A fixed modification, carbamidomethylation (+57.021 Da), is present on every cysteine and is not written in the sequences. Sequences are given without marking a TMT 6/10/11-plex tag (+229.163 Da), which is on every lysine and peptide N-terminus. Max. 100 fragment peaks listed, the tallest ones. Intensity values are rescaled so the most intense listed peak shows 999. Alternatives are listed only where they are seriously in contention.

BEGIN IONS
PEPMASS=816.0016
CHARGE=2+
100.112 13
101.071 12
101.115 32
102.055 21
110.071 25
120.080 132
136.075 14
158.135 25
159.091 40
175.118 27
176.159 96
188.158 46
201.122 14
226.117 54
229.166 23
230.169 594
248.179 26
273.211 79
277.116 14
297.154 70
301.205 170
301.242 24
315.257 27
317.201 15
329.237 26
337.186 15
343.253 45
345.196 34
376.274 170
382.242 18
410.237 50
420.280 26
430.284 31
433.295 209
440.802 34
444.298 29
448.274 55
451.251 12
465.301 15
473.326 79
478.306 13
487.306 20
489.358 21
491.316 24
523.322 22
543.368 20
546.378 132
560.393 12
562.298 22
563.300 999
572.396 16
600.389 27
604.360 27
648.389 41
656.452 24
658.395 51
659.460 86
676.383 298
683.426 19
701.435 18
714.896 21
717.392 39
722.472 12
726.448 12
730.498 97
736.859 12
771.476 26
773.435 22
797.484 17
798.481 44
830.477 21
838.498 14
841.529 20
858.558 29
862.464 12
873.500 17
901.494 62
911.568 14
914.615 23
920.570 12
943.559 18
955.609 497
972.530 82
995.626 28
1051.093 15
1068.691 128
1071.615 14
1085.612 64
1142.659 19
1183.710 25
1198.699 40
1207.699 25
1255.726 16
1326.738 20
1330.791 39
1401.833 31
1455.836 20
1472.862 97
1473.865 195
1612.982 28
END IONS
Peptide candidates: {"AFDIPQALLGK": "99%"}
Chemical formula: C71[13C]8H129N15[15N]2O19; Precursor error: +1.6 ppm; Explained intensity: 69%; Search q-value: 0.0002; Protein match: ATP-dependent RNA helicase (NEMVEDRAFT_v1g199320, A7RMK9); Species: Nematostella vectensis; Order taken from the database: none
Annotated peaks: imm(Q) at 101.07, imm(F) at 120.08, PQ internal at 226.12, cleaved tag at 230.17, a1 at 273.21, PQA internal at 297.15, b1 at 301.21, y1 at 376.27, IPQA internal at 410.24, a2 at 420.28, y2 at 433.30, b2 at 448.27, y7(2+) at 478.31, PQALL internal at 523.32, y3 at 546.38, b3 at 563.30, a4 at 648.39, y4 at 659.46, b4 at 676.38, y5 at 730.50, b5 at 773.44, y6-NH3 at 841.53, y6 at 858.56, a6 at 873.50, b6 at 901.49, y7 at 955.61, b7 at 972.53, y8 at 1068.69, b8 at 1085.61, y9 at 1183.71, b9 at 1198.70, b10 at 1255.73, y10 at 1330.79

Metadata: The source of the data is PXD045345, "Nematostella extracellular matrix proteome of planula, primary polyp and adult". The sample derives from Nematostella vectensis. Sample details: material: decellularized mesoglea (extracellular matrix). Enzyme: trypsin. Instrument: Q Exactive.